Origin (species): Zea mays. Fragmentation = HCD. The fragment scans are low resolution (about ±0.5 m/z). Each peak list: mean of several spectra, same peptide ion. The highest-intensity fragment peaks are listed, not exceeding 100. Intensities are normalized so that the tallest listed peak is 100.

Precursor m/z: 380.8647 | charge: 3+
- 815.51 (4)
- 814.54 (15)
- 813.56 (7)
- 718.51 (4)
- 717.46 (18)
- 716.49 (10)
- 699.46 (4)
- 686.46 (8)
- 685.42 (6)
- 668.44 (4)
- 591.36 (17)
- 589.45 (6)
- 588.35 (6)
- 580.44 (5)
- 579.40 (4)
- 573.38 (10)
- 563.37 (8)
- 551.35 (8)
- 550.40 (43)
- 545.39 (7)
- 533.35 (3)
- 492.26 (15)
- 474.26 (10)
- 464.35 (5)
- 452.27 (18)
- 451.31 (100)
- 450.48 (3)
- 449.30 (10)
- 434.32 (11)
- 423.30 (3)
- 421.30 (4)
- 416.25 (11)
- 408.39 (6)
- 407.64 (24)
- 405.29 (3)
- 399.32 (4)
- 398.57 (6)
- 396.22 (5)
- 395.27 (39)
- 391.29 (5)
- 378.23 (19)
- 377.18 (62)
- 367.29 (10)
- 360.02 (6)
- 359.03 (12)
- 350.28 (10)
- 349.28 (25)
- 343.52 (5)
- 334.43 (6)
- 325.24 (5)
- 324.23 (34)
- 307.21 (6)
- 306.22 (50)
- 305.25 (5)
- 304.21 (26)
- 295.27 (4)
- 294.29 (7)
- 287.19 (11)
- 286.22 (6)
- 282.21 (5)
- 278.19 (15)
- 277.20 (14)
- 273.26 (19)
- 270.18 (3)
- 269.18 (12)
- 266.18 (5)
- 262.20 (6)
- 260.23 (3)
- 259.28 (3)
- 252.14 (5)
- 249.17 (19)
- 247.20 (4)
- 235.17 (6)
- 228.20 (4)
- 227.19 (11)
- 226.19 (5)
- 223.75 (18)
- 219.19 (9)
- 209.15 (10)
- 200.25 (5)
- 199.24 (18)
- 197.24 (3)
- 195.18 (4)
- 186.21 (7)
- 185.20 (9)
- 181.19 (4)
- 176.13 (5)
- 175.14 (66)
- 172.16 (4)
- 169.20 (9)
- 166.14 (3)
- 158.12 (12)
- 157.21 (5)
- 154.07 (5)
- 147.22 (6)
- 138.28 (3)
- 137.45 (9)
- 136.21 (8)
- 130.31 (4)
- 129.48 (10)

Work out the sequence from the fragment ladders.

Taking the precursor at m/z 380.8647 with its charge of 3+, we get a neutral mass of 1139.572 Da.

Start at 19.018 (water plus a proton) and follow the y series from the C-terminus:
y1 175.14: +156.12 = R
y2 304.21: +129.07 = E
y3 451.31: +147.10 = F
y4 550.40: +99.09 = V
From: last y ion; to: whole peptide (MH+); difference: 590.18 = an unread stretch

b series, N-terminal residue first, counted from a proton (1.007):
b(n) 324.23: +323.22 = a gap that may be H + W (this step gives no order)
b(n) 395.27: +71.04 = A
b(n) 492.26: +96.99 = P
b(n) 591.36: +99.10 = V

Sequence with mass gaps: (323.22 Da)APVVFER.

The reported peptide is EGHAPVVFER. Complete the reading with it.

323.22 = EGH (calculated 323.123)
Its calculated mass is 1139.572 Da, and the precursor gives 1139.572.

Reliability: confident
Fragment annotation:
- y1, 175.14
- y2, 304.21
- y3, 451.31
- y4, 550.40
- b3, 324.23
- b4, 395.27
- b5, 492.26
- b6, 591.36
- y1-H2O, 157.21
- y1-NH3, 158.12
- y2-H2O, 286.22
- y4-NH3, 533.35
- b3-H2O, 306.22
- b4-H2O, 377.18
- b5-H2O, 474.26
- b6-H2O, 573.38
- a4, 367.29
- y2-NH3 or b6-H2O++, 287.19
- b4-H2O M+1, 378.23
- b4 M+1, 396.22
- y3 M+1, 452.27
- y4 M+1, 551.35